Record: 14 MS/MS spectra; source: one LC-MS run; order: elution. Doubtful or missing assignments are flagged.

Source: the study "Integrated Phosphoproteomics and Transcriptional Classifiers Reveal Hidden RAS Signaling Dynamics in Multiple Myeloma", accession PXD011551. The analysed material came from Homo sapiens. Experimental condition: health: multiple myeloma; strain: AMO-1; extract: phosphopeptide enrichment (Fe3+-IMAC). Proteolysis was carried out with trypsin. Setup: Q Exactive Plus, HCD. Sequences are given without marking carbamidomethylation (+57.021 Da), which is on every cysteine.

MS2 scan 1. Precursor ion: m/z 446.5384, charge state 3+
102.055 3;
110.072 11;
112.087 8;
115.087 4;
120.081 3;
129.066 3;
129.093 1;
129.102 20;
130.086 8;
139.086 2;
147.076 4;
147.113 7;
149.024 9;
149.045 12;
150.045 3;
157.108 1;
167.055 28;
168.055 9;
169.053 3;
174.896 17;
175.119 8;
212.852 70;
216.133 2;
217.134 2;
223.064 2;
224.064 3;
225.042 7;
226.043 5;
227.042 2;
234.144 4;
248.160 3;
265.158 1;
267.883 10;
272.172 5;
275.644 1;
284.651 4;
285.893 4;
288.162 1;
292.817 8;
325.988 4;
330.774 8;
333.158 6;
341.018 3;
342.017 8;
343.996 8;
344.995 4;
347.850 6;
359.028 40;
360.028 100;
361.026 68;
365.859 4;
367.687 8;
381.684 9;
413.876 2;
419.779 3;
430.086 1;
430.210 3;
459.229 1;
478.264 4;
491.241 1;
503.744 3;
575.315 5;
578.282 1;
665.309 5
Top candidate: SSQRHS[Phospho]PPFSK (very likely)
Molecular formula: C54H85N18O20P
Peak identities: 110.072 [Imm-H], 112.087 [Imm-R-NH3], 120.081 [Imm-F], 129.102 [y1-H2O], 130.086 [y1-NH3], 147.076 [a2], 147.113 [y1], 216.133 [y2-H2O], 234.144 [y2], 288.162 [y5^2], 333.158 [b6-H3PO4^2], 381.684 [b7-H3PO4^2], 413.876 [precursor-H3PO4^3], 430.210 [b8-H3PO4^2], 459.229 [b4], 478.264 [y4], 503.744 [b9-H3PO4^2], 575.315 [y5], 578.282 [b5-H2O], 665.309 [b6-H3PO4]

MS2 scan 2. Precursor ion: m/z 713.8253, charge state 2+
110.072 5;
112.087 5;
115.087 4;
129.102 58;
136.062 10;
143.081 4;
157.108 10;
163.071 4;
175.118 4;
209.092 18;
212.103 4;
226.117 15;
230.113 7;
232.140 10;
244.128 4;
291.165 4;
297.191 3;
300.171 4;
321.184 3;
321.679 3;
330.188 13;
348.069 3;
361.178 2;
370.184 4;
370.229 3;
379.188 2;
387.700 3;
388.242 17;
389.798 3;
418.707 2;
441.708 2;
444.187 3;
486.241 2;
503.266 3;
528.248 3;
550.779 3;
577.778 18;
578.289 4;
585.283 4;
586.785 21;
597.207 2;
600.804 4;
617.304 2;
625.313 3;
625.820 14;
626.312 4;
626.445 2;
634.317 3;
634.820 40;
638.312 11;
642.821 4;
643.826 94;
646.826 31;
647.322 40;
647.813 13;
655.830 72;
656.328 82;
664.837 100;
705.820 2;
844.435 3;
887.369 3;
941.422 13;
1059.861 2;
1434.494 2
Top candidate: AASLT[Phospho]EDRDRGR (near certain)
Molecular formula: C52H92N21O24P
Peak identities: 112.087 [Imm-R-NH3], 115.087 [a2], 143.081 [b2], 157.108 [y1-H2O], 175.118 [y1], 212.103 [b3-H2O], 230.113 [b3], 232.140 [y2], 370.229 [y3-H2O], 379.188 [y6-NH3^2], 387.700 [y6^2], 388.242 [y3], 486.241 [y4-NH3], 503.266 [y4], 577.778 [b11-H3PO4^2], 664.837 [precursor-H3PO4^2], 941.422 [b9-H3PO4]

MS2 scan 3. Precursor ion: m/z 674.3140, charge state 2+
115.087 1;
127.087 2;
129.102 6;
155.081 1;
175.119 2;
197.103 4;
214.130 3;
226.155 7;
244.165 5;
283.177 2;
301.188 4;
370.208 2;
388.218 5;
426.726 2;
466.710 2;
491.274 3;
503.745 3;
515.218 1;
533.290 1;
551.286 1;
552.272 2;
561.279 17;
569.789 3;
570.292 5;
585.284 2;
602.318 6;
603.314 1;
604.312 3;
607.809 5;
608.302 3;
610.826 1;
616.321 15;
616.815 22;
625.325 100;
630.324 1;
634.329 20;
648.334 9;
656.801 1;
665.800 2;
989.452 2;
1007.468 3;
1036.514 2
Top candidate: GRYRS[Phospho]PYSGPK (near certain)
Molecular formula: C56H87N18O19P
Peak identities: 127.087 [internal GP-CO], 129.102 [y1-H2O], 155.081 [internal GP], 197.103 [b2-NH3], 214.130 [b2], 226.155 [y2-H2O], 244.165 [y2], 283.177 [y3-H2O], 301.188 [y3], 370.208 [y4-H2O], 388.218 [y4], 503.745 [b9-H3PO4^2], 515.218 [b8-H2O^2], 533.290 [b4], 551.286 [y5], 552.272 [b10-H3PO4^2], 602.318 [b5-H3PO4], 625.325 [precursor-H3PO4^2], 630.324 [y6-H2O], 648.334 [y6], 665.800 [precursor-NH3^2], 1036.514 [y9-H3PO4]

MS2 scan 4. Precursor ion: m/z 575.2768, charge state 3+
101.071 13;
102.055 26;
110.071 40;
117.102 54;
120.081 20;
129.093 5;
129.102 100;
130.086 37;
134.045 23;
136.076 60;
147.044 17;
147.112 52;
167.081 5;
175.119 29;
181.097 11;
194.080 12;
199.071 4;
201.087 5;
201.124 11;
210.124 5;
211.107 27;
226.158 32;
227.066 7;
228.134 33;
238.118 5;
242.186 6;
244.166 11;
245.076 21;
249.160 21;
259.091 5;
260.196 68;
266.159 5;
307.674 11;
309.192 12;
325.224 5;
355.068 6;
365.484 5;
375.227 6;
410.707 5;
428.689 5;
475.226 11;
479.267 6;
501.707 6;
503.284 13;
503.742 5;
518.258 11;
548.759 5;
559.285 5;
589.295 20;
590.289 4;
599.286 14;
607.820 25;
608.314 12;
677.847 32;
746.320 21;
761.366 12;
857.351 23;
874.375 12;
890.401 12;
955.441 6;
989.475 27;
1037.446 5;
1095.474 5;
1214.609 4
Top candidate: VQTT[Phospho]PKVEEEQDLK (likely); VQT[Phospho]TPKVEEEQDLK (long shot)
The doubt is over which residue is modified.
Peak identities (first sequence): 101.071 [Imm-Q], 102.055 [Imm-E], 129.102 [y1-H2O], 130.086 [y1-NH3], 147.112 [y1], 210.124 [b2-H2O], 211.107 [b2-NH3], 228.134 [b2], 242.186 [y2-H2O], 260.196 [y2], 325.224 [internal PKV], 375.227 [y3], 503.284 [y4], 559.285 [y9^2], 607.820 [y10^2], 761.366 [y6], 890.401 [y7], 989.475 [y8], 1214.609 [y10]

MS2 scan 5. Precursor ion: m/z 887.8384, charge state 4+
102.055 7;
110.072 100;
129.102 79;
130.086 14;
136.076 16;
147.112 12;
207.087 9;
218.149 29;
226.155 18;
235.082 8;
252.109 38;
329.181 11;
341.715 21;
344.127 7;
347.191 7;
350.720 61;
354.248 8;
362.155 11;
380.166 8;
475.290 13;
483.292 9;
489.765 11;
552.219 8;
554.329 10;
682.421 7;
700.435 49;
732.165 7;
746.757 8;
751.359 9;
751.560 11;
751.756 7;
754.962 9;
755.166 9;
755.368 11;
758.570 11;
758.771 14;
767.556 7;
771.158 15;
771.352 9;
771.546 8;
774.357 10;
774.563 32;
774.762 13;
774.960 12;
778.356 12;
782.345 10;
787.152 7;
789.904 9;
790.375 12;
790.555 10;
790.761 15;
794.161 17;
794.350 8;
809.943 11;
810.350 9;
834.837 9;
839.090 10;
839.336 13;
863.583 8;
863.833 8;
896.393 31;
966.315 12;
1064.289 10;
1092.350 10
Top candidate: HNQGDS[Phospho]DDDVEETHPMDGNDS[Phospho]DYDPKKEAK (very likely)
Molecular formula: C136H204N40O66P2S
Peak identities: 102.055 [Imm-E], 110.072 [Imm-H], 129.102 [y1-H2O], 130.086 [y1-NH3], 136.076 [Imm-Y], 147.112 [y1], 218.149 [y2], 226.155 [internal PK], 235.082 [b2-NH3], 252.109 [b2], 329.181 [y3-H2O], 341.715 [y6-H2O^2], 344.127 [internal PMD], 347.191 [y3], 350.720 [y6^2], 354.248 [internal PKK], 362.155 [b3-H2O], 380.166 [b3], 475.290 [y4], 483.292 [internal PKKE], 489.765 [y8^2], 552.219 [b5], 554.329 [internal PKKEA], 682.421 [y6-H2O], 700.435 [y6], 782.345 [y14-H3PO4^2], 896.393 [y16-H3PO4^2], 966.315 [b9-H3PO4], 1064.289 [b9]

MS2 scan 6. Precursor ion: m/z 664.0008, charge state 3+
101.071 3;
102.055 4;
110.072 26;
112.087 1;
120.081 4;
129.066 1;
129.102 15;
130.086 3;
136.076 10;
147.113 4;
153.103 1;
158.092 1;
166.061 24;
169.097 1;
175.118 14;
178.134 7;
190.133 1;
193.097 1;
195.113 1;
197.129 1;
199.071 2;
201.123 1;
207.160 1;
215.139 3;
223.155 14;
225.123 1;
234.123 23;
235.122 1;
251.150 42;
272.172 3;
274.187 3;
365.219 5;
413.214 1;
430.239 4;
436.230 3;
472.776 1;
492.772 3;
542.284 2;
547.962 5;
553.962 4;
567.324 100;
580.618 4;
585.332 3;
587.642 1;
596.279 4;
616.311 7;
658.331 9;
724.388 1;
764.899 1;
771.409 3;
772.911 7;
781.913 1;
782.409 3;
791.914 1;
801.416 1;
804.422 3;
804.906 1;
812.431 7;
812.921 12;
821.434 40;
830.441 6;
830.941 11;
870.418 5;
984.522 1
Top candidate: LHPPLNHSRS[Phospho]IPMPASR (likely); LHPPLNHS[Phospho]RSIPMPASR (long shot)
The doubt is over which residue is modified.
Peak identities (first sequence): 110.072 [Imm-H], 112.087 [Imm-R-NH3], 158.092 [y1-NH3], 175.118 [y1], 223.155 [a2], 251.150 [b2], 413.214 [y4-NH3], 430.239 [y4], 542.284 [y10-H3PO4^2], 580.618 [y15^3], 658.331 [y6], 724.388 [y13-H3PO4^2], 771.409 [y7], 772.911 [y14-H3PO4^2], 821.434 [y15-H3PO4^2], 870.418 [y15^2]

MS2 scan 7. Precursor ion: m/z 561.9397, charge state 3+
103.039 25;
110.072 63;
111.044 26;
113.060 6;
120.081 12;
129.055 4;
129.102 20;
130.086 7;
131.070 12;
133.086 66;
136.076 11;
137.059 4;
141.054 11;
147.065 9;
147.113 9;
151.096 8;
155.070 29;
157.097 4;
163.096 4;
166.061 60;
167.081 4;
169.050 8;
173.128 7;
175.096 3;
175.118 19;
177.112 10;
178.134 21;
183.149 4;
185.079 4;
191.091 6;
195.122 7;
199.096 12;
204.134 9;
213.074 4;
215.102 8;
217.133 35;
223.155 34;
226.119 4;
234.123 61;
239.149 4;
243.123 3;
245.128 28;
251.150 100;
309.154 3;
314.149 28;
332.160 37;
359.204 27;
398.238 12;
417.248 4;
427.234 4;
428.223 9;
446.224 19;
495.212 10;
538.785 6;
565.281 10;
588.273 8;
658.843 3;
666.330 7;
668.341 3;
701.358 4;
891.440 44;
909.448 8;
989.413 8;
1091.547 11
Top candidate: LHPFSLPQTHS[Phospho]PSR (very likely)
Molecular formula: C72H111N22O23P
Peak identities: 110.072 [Imm-H], 120.081 [Imm-F], 175.118 [y1], 223.155 [a2], 245.128 [y2-NH3], 251.150 [b2], 314.149 [internal PFS-H2O], 332.160 [internal PFS], 359.204 [y3], 428.223 [y4-H3PO4], 446.224 [y8-H3PO4^2], 495.212 [y8^2], 565.281 [y5-H3PO4], 666.330 [y6-H3PO4], 668.341 [y12-H3PO4^2], 891.440 [y8-H3PO4], 989.413 [y8], 1091.547 [y10-H3PO4]

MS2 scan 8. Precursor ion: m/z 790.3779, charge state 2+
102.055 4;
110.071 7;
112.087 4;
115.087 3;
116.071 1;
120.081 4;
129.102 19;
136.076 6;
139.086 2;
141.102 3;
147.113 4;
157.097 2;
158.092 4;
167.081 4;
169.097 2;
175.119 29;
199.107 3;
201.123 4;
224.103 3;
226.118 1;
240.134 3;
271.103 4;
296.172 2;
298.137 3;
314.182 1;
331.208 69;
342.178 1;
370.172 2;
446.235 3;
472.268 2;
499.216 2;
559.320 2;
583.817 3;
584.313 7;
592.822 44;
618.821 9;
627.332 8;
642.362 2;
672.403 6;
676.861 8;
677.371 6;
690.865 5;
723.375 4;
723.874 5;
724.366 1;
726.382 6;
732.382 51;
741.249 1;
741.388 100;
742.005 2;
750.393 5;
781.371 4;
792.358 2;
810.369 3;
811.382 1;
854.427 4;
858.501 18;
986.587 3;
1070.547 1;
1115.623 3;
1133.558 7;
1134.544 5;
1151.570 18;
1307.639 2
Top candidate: EVS[Phospho]PGSRDILDGVR (very likely)
Molecular formula: C62H107N20O26P
Peak identities: 102.055 [a1], 112.087 [Imm-R-NH3], 129.102 [internal GV-CO], 157.097 [internal GV], 158.092 [y1-NH3], 175.119 [y1], 201.123 [a2], 298.137 [b3-H3PO4], 314.182 [y3-NH3], 331.208 [y3], 446.235 [y4], 472.268 [y8^2], 559.320 [y5], 583.817 [y11-H2O^2], 584.313 [y11-NH3^2], 592.822 [y11^2], 627.332 [y12-H3PO4^2], 672.403 [y6], 676.861 [y13-H3PO4^2], 741.388 [precursor-H3PO4^2], 781.371 [precursor-H2O^2], 810.369 [b8-H3PO4], 1151.570 [b11-H3PO4]

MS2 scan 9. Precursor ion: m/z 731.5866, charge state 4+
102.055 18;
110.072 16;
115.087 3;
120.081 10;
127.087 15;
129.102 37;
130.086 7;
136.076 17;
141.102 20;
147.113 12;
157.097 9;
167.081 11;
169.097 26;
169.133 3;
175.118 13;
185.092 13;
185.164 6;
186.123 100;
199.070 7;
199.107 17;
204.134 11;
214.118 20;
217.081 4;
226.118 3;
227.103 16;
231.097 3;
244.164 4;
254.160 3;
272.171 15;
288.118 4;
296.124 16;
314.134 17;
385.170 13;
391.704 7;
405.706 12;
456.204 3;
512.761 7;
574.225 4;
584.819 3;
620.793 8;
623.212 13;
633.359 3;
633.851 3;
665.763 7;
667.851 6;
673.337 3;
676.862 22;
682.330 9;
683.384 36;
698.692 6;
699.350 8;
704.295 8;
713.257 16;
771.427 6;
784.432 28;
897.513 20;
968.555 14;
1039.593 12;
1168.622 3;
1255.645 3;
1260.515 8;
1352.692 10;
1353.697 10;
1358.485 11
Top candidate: NVPESSPHS[Phospho]PCEGLPSEAALTPRPEGK (toss-up); NVPESS[Phospho]PHSPCEGLPSEAALTPRPEGK (long shot); NVPES[Phospho]SPHSPCEGLPSEAALTPRPEGK (long shot)
The doubt is over which residue is modified.
Peak identities (first sequence): 102.055 [Imm-E], 110.072 [Imm-H], 129.102 [y1-H2O], 130.086 [y1-NH3], 147.113 [y1], 157.097 [internal SP-CO], 167.081 [internal SP-H2O], 185.092 [internal SP], 186.123 [a2], 199.070 [internal ES-H2O], 199.107 [internal TP], 204.134 [y2], 214.118 [b2], 217.081 [internal ES], 227.103 [internal PE], 254.160 [internal PR], 288.118 [internal SEA], 296.124 [internal PES-H2O], 314.134 [internal PES], 385.170 [internal PSEA], 584.819 [y11^2], 667.851 [y13-H2O^2], 676.862 [y13^2], 683.384 [y6], 784.432 [y7], 897.513 [y8], 968.555 [y9], 1039.593 [y10], 1168.622 [y11], 1255.645 [y12]

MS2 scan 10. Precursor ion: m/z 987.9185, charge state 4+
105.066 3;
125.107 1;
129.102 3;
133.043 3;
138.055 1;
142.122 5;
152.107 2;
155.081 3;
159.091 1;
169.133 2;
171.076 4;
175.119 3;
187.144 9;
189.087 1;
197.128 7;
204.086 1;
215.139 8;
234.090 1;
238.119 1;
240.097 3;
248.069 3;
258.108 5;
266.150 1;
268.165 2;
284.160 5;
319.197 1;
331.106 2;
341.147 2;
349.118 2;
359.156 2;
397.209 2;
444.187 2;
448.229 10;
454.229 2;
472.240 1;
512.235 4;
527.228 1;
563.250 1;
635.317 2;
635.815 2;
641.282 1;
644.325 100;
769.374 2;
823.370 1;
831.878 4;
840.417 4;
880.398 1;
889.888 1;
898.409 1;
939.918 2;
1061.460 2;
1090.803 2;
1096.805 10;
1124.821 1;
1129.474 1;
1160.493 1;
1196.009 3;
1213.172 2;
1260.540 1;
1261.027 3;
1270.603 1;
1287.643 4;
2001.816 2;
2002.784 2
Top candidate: LTSCTPGLEDEKEAS[Phospho]ENETDMEDPREIQTDSWR (very likely)
Molecular formula: C157H247N44O69PS2
Peak identities: 133.043 [Imm-C(cam)], 155.081 [internal PG], 159.091 [Imm-W], 171.076 [internal TS-H2O], 175.119 [y1], 187.144 [a2], 189.087 [internal TS], 197.128 [b2-H2O], 215.139 [b2], 248.069 [internal SC], 268.165 [internal PGL], 284.160 [b3-H2O], 331.106 [internal TSC-H2O], 349.118 [internal TSC], 397.209 [internal PGLE], 444.187 [b4-H2O], 448.229 [y3], 472.240 [internal EIQT], 512.235 [internal PGLED], 563.250 [b5], 635.317 [y10-H2O^2], 635.815 [y10-NH3^2], 644.325 [y10^2], 823.370 [y13-NH3^2], 831.878 [y13^2], 939.918 [y15^2], 1061.460 [y17^2], 1129.474 [b29^3], 1196.009 [y20-H3PO4^2], 1260.540 [y21-H3PO4^2], 1287.643 [y10]

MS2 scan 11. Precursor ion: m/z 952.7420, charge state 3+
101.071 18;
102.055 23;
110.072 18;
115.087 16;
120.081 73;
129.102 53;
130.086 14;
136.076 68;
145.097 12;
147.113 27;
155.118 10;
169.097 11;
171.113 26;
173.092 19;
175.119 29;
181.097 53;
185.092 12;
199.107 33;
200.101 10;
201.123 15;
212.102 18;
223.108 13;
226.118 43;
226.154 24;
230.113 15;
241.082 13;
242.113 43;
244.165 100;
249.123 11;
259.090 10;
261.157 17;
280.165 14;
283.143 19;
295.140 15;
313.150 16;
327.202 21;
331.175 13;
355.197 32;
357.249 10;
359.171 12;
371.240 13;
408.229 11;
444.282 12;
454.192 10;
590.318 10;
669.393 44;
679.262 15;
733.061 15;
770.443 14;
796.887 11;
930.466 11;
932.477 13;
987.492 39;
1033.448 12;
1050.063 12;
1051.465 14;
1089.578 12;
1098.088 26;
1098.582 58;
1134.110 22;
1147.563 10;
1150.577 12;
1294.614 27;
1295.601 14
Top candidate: TASISSS[Phospho]PSEGT[Phospho]PTVGSYGCTPQSLPK (long shot); TAS[Phospho]ISSS[Phospho]PSEGTPTVGSYGCTPQSLPK (long shot); TASISSS[Phospho]PSEGTPT[Phospho]VGSYGCTPQSLPK (long shot); TAS[Phospho]ISSSPSEGT[Phospho]PTVGSYGCTPQSLPK (long shot)
The doubt is over which residue is modified.
Peak identities (first sequence): 101.071 [Imm-Q], 102.055 [Imm-E], 129.102 [y1-H2O], 130.086 [y1-NH3], 136.076 [Imm-Y], 145.097 [a2], 147.113 [y1], 173.092 [b2], 226.154 [y2-H2O], 242.113 [b3-H2O], 244.165 [y2], 295.140 [internal PQS-H2O], 313.150 [internal PQS], 355.197 [b4-H2O], 357.249 [y3], 444.282 [y4], 669.393 [y6], 770.443 [y7], 930.466 [y8], 987.492 [y9], 1294.614 [y12]

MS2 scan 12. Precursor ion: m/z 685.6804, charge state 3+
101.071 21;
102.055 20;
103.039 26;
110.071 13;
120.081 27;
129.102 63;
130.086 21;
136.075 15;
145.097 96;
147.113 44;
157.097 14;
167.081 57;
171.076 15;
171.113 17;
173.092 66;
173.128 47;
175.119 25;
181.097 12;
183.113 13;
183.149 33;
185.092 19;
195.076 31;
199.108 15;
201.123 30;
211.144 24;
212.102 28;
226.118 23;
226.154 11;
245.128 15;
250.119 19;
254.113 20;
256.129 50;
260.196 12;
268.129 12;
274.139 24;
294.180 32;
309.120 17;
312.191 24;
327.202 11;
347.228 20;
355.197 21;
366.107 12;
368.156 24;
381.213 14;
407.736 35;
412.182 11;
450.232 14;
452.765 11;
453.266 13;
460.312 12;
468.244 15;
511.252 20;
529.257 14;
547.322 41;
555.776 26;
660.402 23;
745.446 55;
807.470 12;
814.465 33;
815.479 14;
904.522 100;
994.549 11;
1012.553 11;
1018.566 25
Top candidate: TATVSSPLTSPTS[Phospho]PSTLSLK (very likely)
Molecular formula: C85H148N21O35P
Peak identities: 129.102 [y1-H2O], 130.086 [y1-NH3], 145.097 [a2], 147.113 [y1], 173.092 [b2], 256.129 [b3-H2O], 260.196 [y2], 274.139 [b3], 294.180 [internal PLT-H2O], 312.191 [internal PLT], 347.228 [y3], 355.197 [b4-H2O], 366.107 [internal PTS[Phospho]], 407.736 [y8-H3PO4^2], 460.312 [y4], 529.257 [b6-H2O], 555.776 [y10^2], 745.446 [y7], 814.465 [y8-H3PO4]

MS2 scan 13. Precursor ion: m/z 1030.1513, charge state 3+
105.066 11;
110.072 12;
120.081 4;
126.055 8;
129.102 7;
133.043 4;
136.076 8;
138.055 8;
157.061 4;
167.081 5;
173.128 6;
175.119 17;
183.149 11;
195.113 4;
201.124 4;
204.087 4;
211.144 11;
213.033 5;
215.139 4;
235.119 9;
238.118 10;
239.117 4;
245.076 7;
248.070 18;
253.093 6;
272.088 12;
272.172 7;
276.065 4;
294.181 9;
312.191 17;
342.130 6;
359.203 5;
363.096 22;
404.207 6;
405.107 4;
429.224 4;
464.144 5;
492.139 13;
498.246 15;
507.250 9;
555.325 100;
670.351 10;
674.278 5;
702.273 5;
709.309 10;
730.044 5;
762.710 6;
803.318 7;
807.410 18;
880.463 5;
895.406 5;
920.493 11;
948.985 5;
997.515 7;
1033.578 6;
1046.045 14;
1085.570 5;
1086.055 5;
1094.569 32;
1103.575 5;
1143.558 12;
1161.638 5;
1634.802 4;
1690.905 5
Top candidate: SCDEPLTPPPHS[Phospho]PTSMLQLIHDPVSPR (very likely); SCDEPLTPPPHSPTS[Phospho]MLQLIHDPVSPR (long shot)
The doubt is over which residue is modified.
Molecular formula: C130H207N36O45PS2
Peak identities (first sequence): 110.072 [Imm-H], 133.043 [Imm-C(cam)], 175.119 [y1], 183.149 [internal PL-CO], 195.113 [internal PP], 211.144 [internal PL], 215.139 [internal LT], 235.119 [internal PH], 245.076 [internal DE], 248.070 [b2], 253.093 [internal HD], 272.172 [y2], 276.065 [internal CD], 294.181 [internal PLT-H2O], 312.191 [internal PLT], 342.130 [internal DEP], 359.203 [y3], 363.096 [b3], 404.207 [y7^2], 405.107 [internal CDE], 429.224 [internal PPPH], 464.144 [a4], 492.139 [b4], 555.325 [y5], 670.351 [y6], 674.278 [a6], 702.273 [b6], 803.318 [b7], 807.410 [y7], 880.463 [y16-H3PO4^2], 920.493 [y8], 948.985 [y17-H3PO4^2], 997.515 [y18-H3PO4^2], 1033.578 [y9], 1046.045 [y19-H3PO4^2], 1094.569 [y20-H3PO4^2], 1143.558 [y20^2], 1161.638 [y10], 1690.905 [y15]

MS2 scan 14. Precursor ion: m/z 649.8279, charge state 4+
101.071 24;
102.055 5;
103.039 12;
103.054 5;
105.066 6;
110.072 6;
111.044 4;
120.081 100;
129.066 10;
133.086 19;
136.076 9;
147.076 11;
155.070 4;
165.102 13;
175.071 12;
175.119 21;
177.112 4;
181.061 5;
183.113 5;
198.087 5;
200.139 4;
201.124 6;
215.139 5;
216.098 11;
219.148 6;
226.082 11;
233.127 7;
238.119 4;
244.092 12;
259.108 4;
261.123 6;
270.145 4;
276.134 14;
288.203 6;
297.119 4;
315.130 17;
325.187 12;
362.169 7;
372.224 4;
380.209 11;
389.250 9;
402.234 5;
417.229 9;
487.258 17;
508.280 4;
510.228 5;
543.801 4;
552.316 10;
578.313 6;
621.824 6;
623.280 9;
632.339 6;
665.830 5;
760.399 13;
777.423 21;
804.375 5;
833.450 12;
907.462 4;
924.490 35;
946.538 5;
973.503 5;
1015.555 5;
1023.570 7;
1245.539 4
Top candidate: SSSAPLIHGLS[Phospho]DLSQVFQPYTLR (toss-up); SSS[Phospho]APLIHGLSDLSQVFQPYTLR (long shot); SSSAPLIHGLSDLS[Phospho]QVFQPYTLR (long shot)
The doubt is over which residue is modified.
Peak identities (first sequence): 101.071 [Imm-Q], 110.072 [Imm-H], 120.081 [Imm-F], 136.076 [Imm-Y], 147.076 [a2], 175.071 [b2], 175.119 [y1], 183.113 [internal LS-H2O], 198.087 [internal SQ-H2O], 201.124 [internal LS], 215.139 [internal TL], 216.098 [internal SQ], 233.127 [internal PY-CO], 244.092 [b3-H2O], 261.123 [internal PY], 276.134 [internal FQ], 288.203 [y2], 315.130 [b4-H2O], 325.187 [y5^2], 362.169 [internal PYT], 372.224 [y3-NH3], 380.209 [y6-H2O^2], 389.250 [y3], 552.316 [y4], 623.280 [b12^2], 632.339 [y5-NH3], 760.399 [y6-NH3], 777.423 [y6], 907.462 [y7-NH3], 924.490 [y7], 1023.570 [y8], 1245.539 [b12]